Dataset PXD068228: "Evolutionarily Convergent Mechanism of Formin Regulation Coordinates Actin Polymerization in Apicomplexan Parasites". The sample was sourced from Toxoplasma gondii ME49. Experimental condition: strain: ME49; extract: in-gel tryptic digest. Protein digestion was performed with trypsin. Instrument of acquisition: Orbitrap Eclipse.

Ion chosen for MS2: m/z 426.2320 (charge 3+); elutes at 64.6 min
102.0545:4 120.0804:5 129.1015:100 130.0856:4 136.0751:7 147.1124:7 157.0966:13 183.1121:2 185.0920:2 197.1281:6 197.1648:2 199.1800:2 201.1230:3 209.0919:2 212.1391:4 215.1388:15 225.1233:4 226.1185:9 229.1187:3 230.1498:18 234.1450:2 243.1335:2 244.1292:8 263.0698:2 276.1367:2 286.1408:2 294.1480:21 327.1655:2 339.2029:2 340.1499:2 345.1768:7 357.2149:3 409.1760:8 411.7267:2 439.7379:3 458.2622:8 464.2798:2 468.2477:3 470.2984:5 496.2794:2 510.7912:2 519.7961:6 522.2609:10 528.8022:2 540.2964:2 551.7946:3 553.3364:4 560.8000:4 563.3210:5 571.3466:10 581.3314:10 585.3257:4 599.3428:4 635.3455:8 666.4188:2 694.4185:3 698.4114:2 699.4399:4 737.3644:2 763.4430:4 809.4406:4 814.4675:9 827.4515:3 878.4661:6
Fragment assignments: 147.11 [y1] | 294.15 [y2] | 409.18 [y3] | 522.26 [y4] | 635.35 [y5] | 763.44 [y6] | 878.47 [y7] | 439.74 [y7²⁺] | 496.28 [y8²⁺] | 560.80 [y9²⁺] | 157.10 [b2] | 286.14 [b3] | 130.09 [y1-NH3] | 230.15 [y2-CH4SO] | 276.14 [y2-H2O] | 345.18 [y3-CH4SO] | 458.26 [y4-CH4SO] | 571.35 [y5-CH4SO] | 699.44 [y6-CH4SO] | 814.47 [y7-CH4SO] | 464.28 [y8-CH4SO²⁺] | 528.80 [y9-CH4SO²⁺] | 551.79 [y9-H2O²⁺] | 129.10 [a2] | 201.12 [int. VE-CO] | 215.14 [int. EL-CO] | 225.12 [int. EL-H2O] | 229.12 [int. VE] | 243.13 [int. EL] | 244.13 [int. DK] | 263.07 [int. DM(ox)] | 357.21 [int. LDK] | 470.30 [int. LDKL] | 102.05 [imm. E]
Peptide: GVELDKLLDM(ox)K (99%)
Modified residues: oxidation on M10 | Formula: C55H97N13O19S | Intensity explained: 74% | Bond coverage: 9 of 10 | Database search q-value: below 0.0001 | From protein: Ribosomal protein RPS15 (TGRH88_024580, A0A7J6K8A0) | Position in protein: 24-34 | Organism: Toxoplasma gondii